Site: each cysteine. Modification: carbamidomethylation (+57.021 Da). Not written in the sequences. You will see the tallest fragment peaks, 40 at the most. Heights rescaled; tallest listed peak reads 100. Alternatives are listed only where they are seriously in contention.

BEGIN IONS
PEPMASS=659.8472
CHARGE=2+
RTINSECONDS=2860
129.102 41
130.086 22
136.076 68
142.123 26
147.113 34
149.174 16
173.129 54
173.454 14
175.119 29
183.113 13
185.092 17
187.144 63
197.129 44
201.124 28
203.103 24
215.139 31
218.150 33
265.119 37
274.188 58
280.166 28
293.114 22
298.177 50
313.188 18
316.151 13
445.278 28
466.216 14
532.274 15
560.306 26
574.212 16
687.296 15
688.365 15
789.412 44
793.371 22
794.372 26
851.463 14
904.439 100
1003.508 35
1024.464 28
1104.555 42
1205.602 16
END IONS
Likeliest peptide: ITTVDTQDNIAK
Chance of being right: 0.99
Calculated mass: 1317.6776 Da; From protein: Response regulator receiver domain protein (HMPREF0397_0773, D5RC38); Protein's organism: Fusobacterium nucleatum
Fragment annotation: 129.102 [y1-H2O], 130.086 [y1-NH3], 147.113 [y1], 185.092 [TT-H2O internal], 187.144 [a2], 197.129 [b2-H2O], 201.124 [y2-NH3], 203.103 [TT internal], 215.139 [b2], 218.150 [y2], 298.177 [b3-H2O], 316.151 [TVD internal], 445.278 [y4], 560.306 [y5], 688.365 [y6], 789.412 [y7], 904.439 [y8], 1003.508 [y9], 1104.555 [y10], 1205.602 [y11]

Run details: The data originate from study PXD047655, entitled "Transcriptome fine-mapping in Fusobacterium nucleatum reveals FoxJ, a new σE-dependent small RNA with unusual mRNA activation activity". Biological source: Fusobacterium nucleatum subsp. nucleatum ATCC 23726. The sample: strain: ATCC 23726; material: cells; genome: NZ_CP028109.1. Protease for the digest: trypsin. The spectra come from Orbitrap Fusion, and fragmentation was by HCD.